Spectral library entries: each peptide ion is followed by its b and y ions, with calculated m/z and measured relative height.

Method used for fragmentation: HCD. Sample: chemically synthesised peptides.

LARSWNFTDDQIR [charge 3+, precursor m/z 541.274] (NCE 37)
1. 175.119(29) <y1>
2. 185.128(4) <b2>
3. 288.203(10) <y2>
4. 307.674(2) <b5++>
5. 341.230(9) <b3>
6. 364.696(3) <b6++>
7. 374.185(1) <y6++>
8. 416.262(48) <y3>
9. 428.262(7) <b4>
10. 438.230(3) <b7++>
11. 531.289(62) <y4>
12. 614.341(16) <b5>
13. 646.315(100) <y5>
14. 719.347(3) <y11++>
15. 728.384(82) <b6>
16. 747.363(79) <y6>
17. 754.866(8) <y12++>
18. 875.452(9) <b7>
19. 894.432(17) <y7>
20. 1008.474(1) <y8>

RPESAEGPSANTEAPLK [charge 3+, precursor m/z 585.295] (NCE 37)
1. 147.113(18) <y1>
2. 254.161(11) <b2>
3. 260.197(9) <y2>
4. 271.140(1) <b5++>
5. 329.692(1) <y6++>
6. 335.661(4) <b6++>
7. 357.250(71) <y3>
8. 364.172(7) <b7++>
9. 383.204(7) <b3>
10. 412.698(2) <b8++>
11. 428.287(32) <y4>
12. 456.215(2) <b9++>
13. 470.236(11) <b4>
14. 491.733(1) <b10++>
15. 514.275(6) <y10++>
16. 541.273(34) <b5>
17. 548.755(1) <b11++>
18. 557.329(11) <y5>
19. 599.278(1) <b12++>
20. 658.377(19) <y6>
21. 670.315(56) <b6>
22. 727.337(100) <b7>
23. 772.420(25) <y7>
24. 824.390(1) <b8>
25. 843.457(14) <y8>
26. 911.422(11) <b9>
27. 930.489(18) <y9>
28. 982.459(6) <b10>
29. 1027.542(3) <y10>
30. 1084.563(2) <y11>
31. 1096.502(2) <b11>

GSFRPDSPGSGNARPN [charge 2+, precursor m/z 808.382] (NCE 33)
1. 133.061(1) <y1>
2. 230.114(23) <y2>
3. 386.215(2) <y3>
4. 448.230(26) <b4>
5. 457.252(3) <y4>
6. 580.260(2) <b12++>
7. 584.771(4) <y12++>
8. 615.779(4) <b13++>
9. 628.316(3) <y6>
10. 660.310(100) <b6>
11. 693.829(47) <b14++>
12. 736.355(3) <y14++>
13. 742.355(8) <b15++>
14. 747.342(11) <b7>
15. 772.370(3) <y8>
16. 869.422(16) <y9>
17. 901.416(3) <b9>
18. 956.454(65) <y10>
19. 988.448(2) <b10>
20. 1045.470(3) <b11>
21. 1071.481(2) <y11>
22. 1159.513(2) <b12>
23. 1168.534(28) <y12>
24. 1230.550(4) <b13>